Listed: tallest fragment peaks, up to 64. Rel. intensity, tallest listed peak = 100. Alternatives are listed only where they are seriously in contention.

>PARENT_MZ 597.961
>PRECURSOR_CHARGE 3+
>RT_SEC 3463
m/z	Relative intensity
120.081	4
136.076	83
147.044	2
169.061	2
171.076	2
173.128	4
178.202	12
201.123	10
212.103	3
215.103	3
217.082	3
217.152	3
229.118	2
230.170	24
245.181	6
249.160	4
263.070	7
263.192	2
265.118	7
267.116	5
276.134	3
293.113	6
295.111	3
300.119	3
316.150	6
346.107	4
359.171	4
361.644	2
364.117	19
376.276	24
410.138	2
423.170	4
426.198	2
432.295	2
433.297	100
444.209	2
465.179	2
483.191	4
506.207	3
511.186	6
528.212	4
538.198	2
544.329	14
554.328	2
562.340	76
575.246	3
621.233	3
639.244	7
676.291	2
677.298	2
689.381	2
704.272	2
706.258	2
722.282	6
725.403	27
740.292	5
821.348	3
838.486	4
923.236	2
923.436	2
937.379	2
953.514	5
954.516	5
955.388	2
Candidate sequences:
  TDM(ox)FQTVDLYEGK(tmt): 99%
Modified residues: oxidation on M3 and a TMT 6/10/11-plex tag on K13; Matched intensity: 88%; Bond coverage: 11 of 12; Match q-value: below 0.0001; From protein: Transgelin (Tagln, P37804); Location: 109-121; Protein's organism: Mus musculus; Observed mass: 1790.861 Da; Order not shown by the fragments: T1-D2
Fragment matches: 120.081 Imm-F, 136.076 Imm-Y, 173.128 internal-TV-CO, 201.123 internal-TV, 215.103 internal-VD, 217.082 b2, 217.152 y2²⁺, 229.118 internal-DL, 230.170 tag ion, 263.070 internal-DM(ox), 265.118 internal-YE-CO, 267.116 internal-M(ox)F-CO, 276.134 internal-FQ, 293.113 internal-YE, 295.111 internal-M(ox)F, 300.119 b3-CH4SO, 316.150 internal-TVD, 346.107 b3-H2O, 364.117 b3, 376.276 y1, 410.138 internal-DM(ox)F, 423.170 internal-M(ox)FQ, 433.297 y2, 444.209 internal-QTVD, 483.191 a4, 511.186 b4, 538.198 internal-DM(ox)FQ, 544.329 y3-H2O, 562.340 y3, 575.246 b5-CH4SO, 621.233 b5-H2O, 639.244 b5, 676.291 b6-CH4SO, 722.282 b6-H2O, 725.403 y4, 740.292 b6, 821.348 b7-H2O, 838.486 y5, 953.514 y6, 954.516 y6 13C

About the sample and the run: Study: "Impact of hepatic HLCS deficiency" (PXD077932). The analysed material came from Mus musculus. Experimental condition: run type: fraction series; material: liver; genotype: Hlcs floxed; time: 24 h fasted; tmt mix: eGFP-injected control and iCre-injected Hlcs liver knockout; fraction: 24. Cleavage enzyme: trypsin. The fragmentation method was HCD, and the measurements were made on Orbitrap Fusion Lumos.